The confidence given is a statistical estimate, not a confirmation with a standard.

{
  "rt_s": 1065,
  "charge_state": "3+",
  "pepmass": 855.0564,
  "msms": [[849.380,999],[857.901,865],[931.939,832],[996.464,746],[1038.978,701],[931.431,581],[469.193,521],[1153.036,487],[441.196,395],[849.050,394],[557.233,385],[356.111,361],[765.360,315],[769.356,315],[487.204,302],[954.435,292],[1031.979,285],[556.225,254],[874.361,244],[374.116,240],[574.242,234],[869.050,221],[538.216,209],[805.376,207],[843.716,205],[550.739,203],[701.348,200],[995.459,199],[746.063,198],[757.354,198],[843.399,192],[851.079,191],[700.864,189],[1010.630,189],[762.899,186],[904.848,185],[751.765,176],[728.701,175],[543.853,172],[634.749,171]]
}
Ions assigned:
849.38: p-NH3+++
857.90: y14++
931.94: y15++ isotope
1038.98: y17++
931.43: y15++
469.19: b4-H2O
1153.04: y19++
849.05: p-H2O+++
356.11: b3-H2O
765.36: y12++
769.36: y6
487.20: b4
954.44: y8
1031.98: b17-NH3++
556.23: b5-H2O
374.12: b3
574.24: b5
805.38: b13++
550.74: y9-NH3++
995.46: y16++
Likeliest peptide: EEDLSQFGQQRQYGQERSQSY - 90%
Chemical formula: C107H159N33O41; Error: +4.0 ppm; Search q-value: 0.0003; Measured neutral mass: 2562.147 Da; Order taken from the database: G8-Q9, Q10-Y13, G14-Q15, E16-Y21

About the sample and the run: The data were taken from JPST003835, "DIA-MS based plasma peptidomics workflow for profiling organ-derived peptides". Sample organism: Mus musculus. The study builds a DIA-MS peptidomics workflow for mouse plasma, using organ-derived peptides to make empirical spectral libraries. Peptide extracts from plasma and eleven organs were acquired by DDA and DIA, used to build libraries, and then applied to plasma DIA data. Sample conditions: material: muscle; extract: endogenous peptide extract. The peptides went into the measurement without being digested by a protease. Instrument for these spectra: timsTOF HT.